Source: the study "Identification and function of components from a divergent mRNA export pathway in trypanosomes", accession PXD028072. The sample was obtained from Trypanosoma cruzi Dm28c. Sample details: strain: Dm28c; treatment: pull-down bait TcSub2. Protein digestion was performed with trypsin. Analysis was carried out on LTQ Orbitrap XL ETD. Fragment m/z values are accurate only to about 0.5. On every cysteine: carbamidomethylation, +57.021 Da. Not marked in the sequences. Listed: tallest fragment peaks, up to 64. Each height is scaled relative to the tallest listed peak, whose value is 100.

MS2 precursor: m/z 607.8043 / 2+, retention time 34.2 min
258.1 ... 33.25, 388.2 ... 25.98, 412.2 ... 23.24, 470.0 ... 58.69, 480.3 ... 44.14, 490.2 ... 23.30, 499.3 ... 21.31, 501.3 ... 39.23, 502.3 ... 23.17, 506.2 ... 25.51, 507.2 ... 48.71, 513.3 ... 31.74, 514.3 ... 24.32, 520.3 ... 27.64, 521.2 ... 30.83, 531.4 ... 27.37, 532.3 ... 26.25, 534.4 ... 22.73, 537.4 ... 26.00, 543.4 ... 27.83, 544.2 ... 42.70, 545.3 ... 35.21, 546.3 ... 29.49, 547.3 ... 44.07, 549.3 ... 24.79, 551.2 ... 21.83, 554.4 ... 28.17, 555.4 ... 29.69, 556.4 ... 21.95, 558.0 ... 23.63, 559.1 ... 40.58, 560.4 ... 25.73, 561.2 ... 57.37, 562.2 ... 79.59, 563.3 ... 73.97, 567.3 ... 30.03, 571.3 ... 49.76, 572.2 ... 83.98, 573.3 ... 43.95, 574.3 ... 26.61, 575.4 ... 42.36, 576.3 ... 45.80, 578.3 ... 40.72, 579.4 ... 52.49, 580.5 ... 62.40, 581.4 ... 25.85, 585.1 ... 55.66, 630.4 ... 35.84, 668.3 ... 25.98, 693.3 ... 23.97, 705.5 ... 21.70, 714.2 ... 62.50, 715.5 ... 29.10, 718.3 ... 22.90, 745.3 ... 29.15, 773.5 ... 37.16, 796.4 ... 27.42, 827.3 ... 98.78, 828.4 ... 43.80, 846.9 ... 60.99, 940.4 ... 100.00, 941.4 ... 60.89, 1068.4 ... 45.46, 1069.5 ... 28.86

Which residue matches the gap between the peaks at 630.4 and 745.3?
Spacing 114.9 -> aspartate (D), residue mass 115.0.

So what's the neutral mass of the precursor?
1213.594 Da, i.e. (m/z − 1.00728) × 2.

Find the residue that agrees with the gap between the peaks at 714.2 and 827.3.
The observed gap, 113.1, agrees with the residue mass of leucine or isoleucine (L/I), 113.1.

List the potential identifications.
{"(pyro)-QRSDDELIQK": "almost certain"}

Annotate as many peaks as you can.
{"y3": 388.2, "b4": 470.0, "y4": 501.3, "y9-H2O++": 543.4, "b5": 585.1, "y5": 630.4, "b6": 714.2, "y6": 745.3, "b7": 827.3, "b7 M+1": 828.4, "b8": 940.4, "b8 M+1": 941.4, "b9": 1068.4, "b9 M+1": 1069.5}

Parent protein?
CCR4-NOT transcription complex subunit 10 (TCDM_03446, V5BT61), residues 151 to 160.

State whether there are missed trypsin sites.
1 missed: after R2.